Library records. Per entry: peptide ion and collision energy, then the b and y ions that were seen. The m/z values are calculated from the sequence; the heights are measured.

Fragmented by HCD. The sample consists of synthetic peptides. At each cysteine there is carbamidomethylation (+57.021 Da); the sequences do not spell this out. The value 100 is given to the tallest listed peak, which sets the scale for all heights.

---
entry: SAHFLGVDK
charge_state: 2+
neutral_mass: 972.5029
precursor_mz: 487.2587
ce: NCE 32
peaks:
- [147.113, 29, "y1"]
- [159.076, 6, "b2"]
- [262.140, 37, "y2"]
- [296.135, 45, "b3"]
- [307.158, 1, "b6(2+)"]
- [356.692, 1, "b7(2+)"]
- [361.208, 4, "y3"]
- [408.224, 100, "y7(2+)"]
- [414.206, 1, "b8(2+)"]
- [418.230, 19, "y4"]
- [443.204, 17, "b4"]
- [443.743, 9, "y8(2+)"]
- [531.314, 19, "y5"]
- [556.288, 5, "b5"]
- [613.309, 10, "b6"]
- [678.382, 29, "y6"]
- [712.378, 3, "b7"]
- [815.441, 7, "y7"]
- [827.405, 2, "b8"]
- [886.478, 1, "y8"]

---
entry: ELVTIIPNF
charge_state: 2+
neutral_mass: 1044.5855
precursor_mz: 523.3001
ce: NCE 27
peaks:
- [166.086, 28, "y1"]
- [243.134, 10, "b2"]
- [280.129, 12, "y2"]
- [342.202, 5, "b3"]
- [377.182, 100, "y3"]
- [443.250, 8, "b4"]
- [490.266, 14, "y4"]
- [556.334, 21, "b5"]
- [669.418, 9, "b6"]

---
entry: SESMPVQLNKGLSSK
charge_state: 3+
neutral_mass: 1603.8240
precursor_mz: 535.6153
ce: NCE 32
peaks:
- [147.113, 4, "y1"]
- [217.082, 30, "b2"]
- [234.145, 4, "y2"]
- [304.114, 11, "b3"]
- [321.177, 4, "y3"]
- [487.785, 9, "y9(2+)"]
- [491.282, 5, "y5"]
- [537.319, 5, "y10(2+)"]
- [585.846, 100, "y11(2+)"]
- [619.377, 4, "y6"]
- [651.366, 12, "y12(2+)"]
- [694.882, 21, "y13(2+)"]
- [733.420, 6, "y7"]
- [759.403, 1, "y14(2+)"]
- [846.504, 11, "y8"]
- [974.563, 15, "y9"]
- [1073.631, 5, "y10"]
- [1170.684, 10, "y11"]

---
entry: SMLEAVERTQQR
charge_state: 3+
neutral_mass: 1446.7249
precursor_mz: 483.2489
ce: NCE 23
peaks:
- [219.080, 13, "b2"]
- [332.164, 2, "b3"]
- [344.696, 1, "y5(2+)"]
- [409.217, 1, "y6(2+)"]
- [458.752, 4, "y7(2+)"]
- [461.206, 1, "b4"]
- [494.270, 16, "y8(2+)"]
- [558.791, 33, "y9(2+)"]
- [615.333, 100, "y10(2+)"]
- [680.854, 4, "y11(2+)"]

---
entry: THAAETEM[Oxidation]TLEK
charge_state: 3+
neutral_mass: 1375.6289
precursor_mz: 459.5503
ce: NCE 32
peaks:
- [147.113, 100, "y1"]
- [239.114, 50, "b2"]
- [276.155, 41, "y2"]
- [310.151, 45, "b3"]
- [381.188, 34, "b4"]
- [389.239, 19, "y3"]
- [490.287, 30, "y4"]
- [510.231, 39, "b5"]
- [611.278, 19, "b6"]
- [637.323, 36, "y5"]
- [740.321, 6, "b7"]

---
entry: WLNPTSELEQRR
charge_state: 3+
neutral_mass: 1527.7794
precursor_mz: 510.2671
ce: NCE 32
peaks:
- [175.119, 5, "y1"]
- [230.143, 2, "y3(2+)"]
- [294.664, 1, "y4(2+)"]
- [300.171, 8, "b2"]
- [331.220, 1, "y2"]
- [351.206, 4, "y5(2+)"]
- [414.214, 2, "b3"]
- [415.728, 1, "y6(2+)"]
- [459.279, 2, "y3"]
- [509.767, 6, "y8(2+)"]
- [558.294, 71, "y9(2+)"]
- [588.321, 1, "y4"]
- [615.315, 100, "y10(2+)"]
- [671.857, 48, "y11(2+)"]
- [677.841, 2, "b11(2+)"]
- [699.346, 5, "b6"]
- [701.405, 1, "y5"]
- [830.448, 1, "y6"]
- [917.480, 1, "y7"]
- [941.473, 1, "b8"]
- [1018.528, 1, "y8"]
- [1115.580, 1, "y9"]

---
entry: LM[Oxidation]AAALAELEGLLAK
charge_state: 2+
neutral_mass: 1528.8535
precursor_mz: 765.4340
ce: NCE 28
peaks:
- [147.113, 9, "y1"]
- [218.150, 13, "y2"]
- [261.127, 72, "b2"]
- [331.234, 15, "y3"]
- [332.164, 61, "b3"]
- [403.201, 40, "b4"]
- [474.238, 43, "b5"]
- [501.340, 20, "y5"]
- [587.322, 26, "b6"]
- [630.382, 16, "y6"]
- [658.359, 12, "b7"]
- [708.892, 8, "y14(2+)"]
- [743.466, 21, "y7"]
- [787.402, 10, "b8"]
- [872.509, 41, "y8"]
- [943.546, 100, "y9"]
- [1056.630, 74, "y10"]
- [1086.550, 5, "b11"]
- [1127.667, 70, "y11"]
- [1198.704, 39, "y12"]
- [1269.741, 94, "y13"]